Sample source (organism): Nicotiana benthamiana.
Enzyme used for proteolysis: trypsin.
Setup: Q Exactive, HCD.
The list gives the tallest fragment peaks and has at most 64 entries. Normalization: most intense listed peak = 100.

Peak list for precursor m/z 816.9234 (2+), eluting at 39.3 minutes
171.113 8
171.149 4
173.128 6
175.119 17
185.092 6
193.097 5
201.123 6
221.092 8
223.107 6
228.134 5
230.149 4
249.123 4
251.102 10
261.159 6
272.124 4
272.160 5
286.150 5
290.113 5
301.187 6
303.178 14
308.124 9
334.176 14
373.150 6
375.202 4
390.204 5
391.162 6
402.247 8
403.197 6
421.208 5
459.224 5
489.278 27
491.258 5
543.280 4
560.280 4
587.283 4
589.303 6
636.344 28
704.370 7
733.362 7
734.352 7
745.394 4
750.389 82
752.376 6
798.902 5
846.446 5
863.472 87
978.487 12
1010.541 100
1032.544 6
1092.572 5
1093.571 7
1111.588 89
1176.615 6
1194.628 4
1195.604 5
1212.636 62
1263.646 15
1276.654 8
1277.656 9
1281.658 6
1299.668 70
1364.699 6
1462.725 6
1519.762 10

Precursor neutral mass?
Multiplying (m/z − 1.00728) by 2 gives a neutral mass of 1631.832 Da.

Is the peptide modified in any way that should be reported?
No, nothing to report.

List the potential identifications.
LGYSTTFLNFSVQR (near certain, 99%)

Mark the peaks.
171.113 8 b2
171.149 4 ?
173.128 6 ?
175.119 17 y1
185.092 6 ?
193.097 5 internal GY-28
201.123 6 ?
221.092 8 internal GY
223.107 6 internal YS-28
228.134 5 internal LN
230.149 4 ?
249.123 4 internal TF
251.102 10 internal YS
261.159 6 internal FL
272.124 4 ?
272.160 5 ?
286.150 5 y2-17
290.113 5 internal GYS-18
301.187 6 ?
303.178 14 y2
308.124 9 internal GYS
334.176 14 b3
373.150 6 ?
375.202 4 internal FLN
390.204 5 ?
391.162 6 ?
402.247 8 y3
403.197 6 b4-18
421.208 5 b4
459.224 5 ?
489.278 27 y4
491.258 5 ?
543.280 4 ?
560.280 4 ?
587.283 4 ?
589.303 6 ?
636.344 28 y5
704.370 7 ?
733.362 7 y6-17
734.352 7 ?
745.394 4 ?
750.389 82 y6
752.376 6 ?
798.902 5 ?
846.446 5 y7-17
863.472 87 y7
978.487 12 ?
1010.541 100 y8
1032.544 6 ?
1092.572 5 ?
1093.571 7 y9-18
1111.588 89 y9
1176.615 6 ?
1194.628 4 y10-18
1195.604 5 y10-17
1212.636 62 y10
1263.646 15 ?
1276.654 8 ?
1277.656 9 ?
1281.658 6 y11-18
1299.668 70 y11
1364.699 6 ?
1462.725 6 y12
1519.762 10 y13

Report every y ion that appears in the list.
y1, y2, y3, y4, y5, y6, y7, y8, y9, y10, y11, y12 and y13.

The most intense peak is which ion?
m/z 1010.541 = y8; the last 8 residues (FLNFSVQR), charge 1+.

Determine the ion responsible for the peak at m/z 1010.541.
Peak m/z 1010.541 -> y8: the last 8 residues (FLNFSVQR), charge 1+.